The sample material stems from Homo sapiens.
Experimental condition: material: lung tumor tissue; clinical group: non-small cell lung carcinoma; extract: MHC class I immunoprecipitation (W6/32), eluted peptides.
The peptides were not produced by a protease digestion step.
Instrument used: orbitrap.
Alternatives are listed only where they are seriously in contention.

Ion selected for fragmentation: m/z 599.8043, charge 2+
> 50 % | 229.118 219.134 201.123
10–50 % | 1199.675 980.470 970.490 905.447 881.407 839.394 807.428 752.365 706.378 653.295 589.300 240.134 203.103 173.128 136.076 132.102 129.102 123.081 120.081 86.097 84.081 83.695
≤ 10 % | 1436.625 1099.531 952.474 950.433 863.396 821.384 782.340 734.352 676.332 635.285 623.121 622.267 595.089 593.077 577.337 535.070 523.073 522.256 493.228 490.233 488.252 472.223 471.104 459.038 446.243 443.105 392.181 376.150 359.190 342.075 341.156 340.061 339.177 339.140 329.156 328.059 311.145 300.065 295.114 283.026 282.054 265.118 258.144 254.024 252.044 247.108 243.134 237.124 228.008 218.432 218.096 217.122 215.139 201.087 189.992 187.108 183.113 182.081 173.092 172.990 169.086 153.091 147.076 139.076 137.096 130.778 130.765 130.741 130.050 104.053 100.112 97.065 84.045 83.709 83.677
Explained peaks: y1 +I (132.10) | y2 +S (219.13) | y5 +KMV (577.34) | y6 +E (706.38) | y7 +T (807.43) | y8 +Y (970.49) | y9 +E (1099.53) | b2 +VE (229.12) | b3 +Y (392.18) | b4 +T (493.23) | b5 +E (622.27) | b7 +KM (881.41) | b8 +V (980.47) | y8-H2O (952.47) | b7-H2O (863.40) | a2 (201.12) | int. VS (187.11) | int. YT-CO (237.12) | int. EK-H2O (240.13) | int. YT-H2O (247.11) | int. EK (258.14) | int. YT (265.12) | int. TEK (359.19) | int. KMVS (446.24) | int. EKMV (488.25) | int. TEKM (490.23) | int. YTEK (522.26) | imm(E-H2O) (84.05) | imm(K-NH3) (84.08) | imm(L/I) (86.10) | imm(M) (104.05) | imm(Y) (136.08)
Proposed peptides:
  VEYTEKMVSI (prob. 99%)
Modified residues: none
Theoretical neutral mass: 1197.5951 Da
Explained intensity: 54%
Backbone bonds with an ion: 8 of 9
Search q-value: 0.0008
Species: Homo sapiens
Observed mass: 1197.594 Da
Order not shown by the fragments: K6-M7